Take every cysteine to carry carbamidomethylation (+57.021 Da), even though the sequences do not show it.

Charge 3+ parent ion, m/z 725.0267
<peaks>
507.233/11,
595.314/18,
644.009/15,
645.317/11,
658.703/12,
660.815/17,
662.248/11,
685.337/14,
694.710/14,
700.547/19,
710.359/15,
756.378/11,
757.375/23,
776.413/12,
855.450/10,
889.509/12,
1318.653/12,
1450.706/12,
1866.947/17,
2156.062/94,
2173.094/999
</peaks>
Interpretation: NEGRDLAVEGNEIIREACK
P(correct): 90%
Mods: only the fixed ones
Chemical formula: C88H149N29O33S
Matched intensity: 84%
Bonds covered: 9 of 18
Protein's organism: Arabidopsis thaliana
Measured neutral mass: 2172.058 Da
Residues the ladder does not order: N1-E2, G3-L6, G10-E12, I14-R15, E16-A17, C18-K19
Fragment annotation: 2173.09: parent | 595.31: y10^2 | 1866.95: b17 | 644.01: y17^3 | 685.34: b6 | 1318.65: y11 | 776.41: y6 | 889.51: y7 | 756.38: b7 | 645.32: y5-H2O | 507.23: y4 | 855.45: b8

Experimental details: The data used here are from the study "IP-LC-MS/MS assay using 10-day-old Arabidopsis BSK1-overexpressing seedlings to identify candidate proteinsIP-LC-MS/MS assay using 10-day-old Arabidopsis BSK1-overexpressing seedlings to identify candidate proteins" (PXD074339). The analysed material came from Arabidopsis thaliana. Conditions of this sample: material: seedlings; time: 10 days; extract: anti-GFP immunoprecipitation. Peptides were produced with trypsin as the protease. Spectra from timsTOF Pro, fragmentation method CID.